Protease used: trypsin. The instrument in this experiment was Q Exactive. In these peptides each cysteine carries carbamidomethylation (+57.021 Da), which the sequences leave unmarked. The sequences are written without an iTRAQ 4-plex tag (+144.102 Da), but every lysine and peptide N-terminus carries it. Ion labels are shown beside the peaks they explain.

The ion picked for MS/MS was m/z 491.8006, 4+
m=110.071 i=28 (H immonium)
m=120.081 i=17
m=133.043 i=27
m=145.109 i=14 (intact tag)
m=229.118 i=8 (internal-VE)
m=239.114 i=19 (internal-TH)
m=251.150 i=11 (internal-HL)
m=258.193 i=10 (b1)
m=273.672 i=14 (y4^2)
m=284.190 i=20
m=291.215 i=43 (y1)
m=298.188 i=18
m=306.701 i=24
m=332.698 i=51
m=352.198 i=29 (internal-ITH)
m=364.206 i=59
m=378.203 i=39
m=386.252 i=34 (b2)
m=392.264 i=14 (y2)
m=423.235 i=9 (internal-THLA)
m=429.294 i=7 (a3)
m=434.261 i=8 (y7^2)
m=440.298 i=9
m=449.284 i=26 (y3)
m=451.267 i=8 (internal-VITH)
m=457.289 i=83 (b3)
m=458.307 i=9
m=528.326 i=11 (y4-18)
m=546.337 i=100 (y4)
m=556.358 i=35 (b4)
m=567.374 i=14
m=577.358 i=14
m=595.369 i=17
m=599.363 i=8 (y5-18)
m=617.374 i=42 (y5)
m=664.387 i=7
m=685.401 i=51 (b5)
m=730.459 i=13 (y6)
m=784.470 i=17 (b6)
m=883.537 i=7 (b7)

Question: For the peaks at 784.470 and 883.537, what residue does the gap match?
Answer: Observed difference: 99.067. Matching residue: valine (V). Residue mass: 99.068.

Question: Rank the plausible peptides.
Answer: LQAVEVVITHLAPGTK (prob. 99%)

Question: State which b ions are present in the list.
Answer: b1, b2, b3, b4, b5, b6 and b7.

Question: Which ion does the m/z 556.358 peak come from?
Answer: Identity of m/z 556.358: b4 - the first 4 residues (LQAV), charge 1+.

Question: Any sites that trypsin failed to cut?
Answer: No.